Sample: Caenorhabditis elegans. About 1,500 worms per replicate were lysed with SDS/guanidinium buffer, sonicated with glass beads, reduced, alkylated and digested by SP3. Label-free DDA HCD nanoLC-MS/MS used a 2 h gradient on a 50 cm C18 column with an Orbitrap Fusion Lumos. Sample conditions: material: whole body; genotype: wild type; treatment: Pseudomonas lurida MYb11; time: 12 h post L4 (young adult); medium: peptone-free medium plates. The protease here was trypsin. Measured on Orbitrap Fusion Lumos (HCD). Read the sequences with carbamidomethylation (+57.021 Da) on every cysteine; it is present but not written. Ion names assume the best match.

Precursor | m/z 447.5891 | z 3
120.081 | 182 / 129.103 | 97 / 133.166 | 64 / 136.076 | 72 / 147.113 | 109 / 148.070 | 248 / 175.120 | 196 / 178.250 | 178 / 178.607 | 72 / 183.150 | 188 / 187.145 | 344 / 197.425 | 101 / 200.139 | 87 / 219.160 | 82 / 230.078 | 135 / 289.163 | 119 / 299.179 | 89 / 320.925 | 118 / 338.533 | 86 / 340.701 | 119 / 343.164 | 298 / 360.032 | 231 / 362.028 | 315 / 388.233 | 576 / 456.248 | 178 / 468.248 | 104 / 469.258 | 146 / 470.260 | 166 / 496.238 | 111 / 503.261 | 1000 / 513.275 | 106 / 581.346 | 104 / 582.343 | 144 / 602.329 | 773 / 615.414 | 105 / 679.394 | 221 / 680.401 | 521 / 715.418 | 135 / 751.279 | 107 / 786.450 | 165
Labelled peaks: 175.120 y1 +R, 289.163 y2 +N, 388.233 y3 +V, 503.261 y4 +D, 602.329 y5 +V, 715.418 y6 +I, 786.450 y7 +A, 343.164 b3 +LDN, 456.248 b4 +L, 230.078 internal DN
Putative IDs:
#1 LDNLVAIVDVNR [almost certain]
Mods: none
Molecular formula: C58H101N17O19
Precursor error: -0.4 ppm
Explained intensity: 44%
Bond coverage: 9 of 11
Source protein: transketolase (tkt-1, O17759)
Protein's organism: Caenorhabditis elegans
Neutral mass: 1339.745 Da
Residues the ladder does not order: L1-N3